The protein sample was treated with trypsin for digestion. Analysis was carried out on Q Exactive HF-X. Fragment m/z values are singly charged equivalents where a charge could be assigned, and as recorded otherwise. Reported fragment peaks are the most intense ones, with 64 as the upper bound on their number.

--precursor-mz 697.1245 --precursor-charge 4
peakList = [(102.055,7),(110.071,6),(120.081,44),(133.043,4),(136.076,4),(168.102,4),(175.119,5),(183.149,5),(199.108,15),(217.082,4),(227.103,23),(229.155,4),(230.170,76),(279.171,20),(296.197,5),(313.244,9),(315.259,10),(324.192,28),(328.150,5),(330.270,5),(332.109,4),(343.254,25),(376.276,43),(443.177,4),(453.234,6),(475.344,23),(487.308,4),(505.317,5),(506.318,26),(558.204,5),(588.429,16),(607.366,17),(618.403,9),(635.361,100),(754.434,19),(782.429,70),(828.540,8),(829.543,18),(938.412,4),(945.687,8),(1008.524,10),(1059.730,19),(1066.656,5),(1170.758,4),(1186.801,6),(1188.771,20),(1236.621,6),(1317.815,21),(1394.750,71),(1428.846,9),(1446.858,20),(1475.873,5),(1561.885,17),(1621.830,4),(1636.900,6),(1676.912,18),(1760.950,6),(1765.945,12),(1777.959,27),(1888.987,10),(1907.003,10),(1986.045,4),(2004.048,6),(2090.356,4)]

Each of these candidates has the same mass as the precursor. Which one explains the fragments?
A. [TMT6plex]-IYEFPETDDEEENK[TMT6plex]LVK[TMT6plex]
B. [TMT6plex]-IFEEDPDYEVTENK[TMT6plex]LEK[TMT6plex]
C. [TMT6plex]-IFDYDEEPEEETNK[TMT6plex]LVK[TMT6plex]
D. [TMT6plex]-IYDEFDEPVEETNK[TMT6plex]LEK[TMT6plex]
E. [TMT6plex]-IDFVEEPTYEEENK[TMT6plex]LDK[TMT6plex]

Answer: A
Number of matched b and y ions: 18 for A, 4 for B, 6 for C, 5 for D and 2 for E.

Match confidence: 0.99
Peak annotations: 635.361 [b3+]; 230.170 [whole tag]; 782.429 [b4+]; 120.081 [imm. F]; 376.276 [y1+]; 1777.959 [y11+]; 506.318 [b2+]; 343.254 [b1+]; 227.103 [PE internal]; 475.344 [y2+]; 1317.815 [y7+]; 1446.858 [y8+]; 1188.771 [y6+]; 1059.730 [y5+]; 754.434 [a4+]; 1676.912 [y10+]; 1561.885 [y9+]; 607.366 [a3+]; 588.429 [y3+]; 199.108 [PE-CO internal]; 1907.003 [y12+]; 1008.524 [b6+]; 1888.987 [y12-H2O+]; 315.259 [a1+]; 1428.846 [y8-H2O+]; 945.687 [y4+]; 102.055 [imm. E]; 2004.048 [y13+]; 328.150 [PET internal]; 558.204 [PETDD internal]; 332.109 [TDD internal]; 217.082 [TD internal]; 1986.045 [y13-H2O+]; 136.076 [imm. Y]; 443.177 [PETD internal]; 1170.758 [y6-H2O+]